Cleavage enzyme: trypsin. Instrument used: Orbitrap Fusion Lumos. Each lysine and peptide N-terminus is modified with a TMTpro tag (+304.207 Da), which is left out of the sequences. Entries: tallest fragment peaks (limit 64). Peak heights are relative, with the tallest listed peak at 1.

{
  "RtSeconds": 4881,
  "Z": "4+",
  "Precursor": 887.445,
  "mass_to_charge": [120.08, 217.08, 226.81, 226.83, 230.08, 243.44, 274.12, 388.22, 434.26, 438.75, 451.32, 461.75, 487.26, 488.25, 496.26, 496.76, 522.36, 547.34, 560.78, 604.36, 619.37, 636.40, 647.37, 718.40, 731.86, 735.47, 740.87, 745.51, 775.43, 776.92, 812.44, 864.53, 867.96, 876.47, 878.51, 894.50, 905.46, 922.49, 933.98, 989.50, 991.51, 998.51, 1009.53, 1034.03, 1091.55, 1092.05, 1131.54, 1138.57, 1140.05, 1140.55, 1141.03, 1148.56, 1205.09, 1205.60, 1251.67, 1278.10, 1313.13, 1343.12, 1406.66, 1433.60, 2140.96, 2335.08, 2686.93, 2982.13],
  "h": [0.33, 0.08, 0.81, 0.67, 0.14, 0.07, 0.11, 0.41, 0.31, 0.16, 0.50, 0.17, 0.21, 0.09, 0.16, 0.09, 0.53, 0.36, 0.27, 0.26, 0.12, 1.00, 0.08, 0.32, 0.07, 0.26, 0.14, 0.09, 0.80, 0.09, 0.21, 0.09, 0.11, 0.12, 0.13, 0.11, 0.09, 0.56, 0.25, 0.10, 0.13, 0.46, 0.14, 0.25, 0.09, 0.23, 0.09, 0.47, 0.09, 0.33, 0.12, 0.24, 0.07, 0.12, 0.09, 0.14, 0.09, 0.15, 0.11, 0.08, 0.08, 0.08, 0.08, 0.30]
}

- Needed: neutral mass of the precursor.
  The calculation (m/z − 1.00728) × 4 returns 3545.751 Da.

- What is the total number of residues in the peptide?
  Residue count: 26.

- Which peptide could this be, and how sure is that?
  EIGNGFSELNDAEDQAERFQEQVNAK
Confidence: 0.99

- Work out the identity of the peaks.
  451.32 (y1 +K) | 522.36 (y2 +A) | 636.40 (y3 +N) | 735.47 (y4 +V) | 776.92 (y10++) | 812.44 (y11++ +A) | 876.47 (y12++ +Q) | 933.98 (y13++ +D) | 998.51 (y14++ +E) | 1034.03 (y15++ +A) | 1091.55 (y16++ +D) | 1148.56 (y17++ +N) | 1205.09 (y18++ +L) | 1313.13 (y20++ +SE) | 434.26 (b1 +E) | 547.34 (b2 +I) | 604.36 (b3 +G) | 718.40 (b4 +N) | 775.43 (b5 +G) | 922.49 (b6 +F) | 1009.53 (b7 +S) | 1138.57 (b8 +E) | 1251.67 (b9 +L) | 1140.55 (b18++) | 1278.10 (b20++ +FQ) | 1406.66 (b22++ +EQ) | 619.37 (y3-NH3) | 867.96 (y12-NH3++) | 989.50 (y14-H2O++) | 1140.05 (y17-NH3++) | 905.46 (b6-NH3) | 991.51 (b7-H2O) | 1131.54 (b18-H2O++) | 894.50 (a6) | 217.08 (SE internal) | 230.08 (ND internal) | 120.08 (Imm-F) | 1092.05 (y16++ iso1) | 1205.60 (y18++ iso1)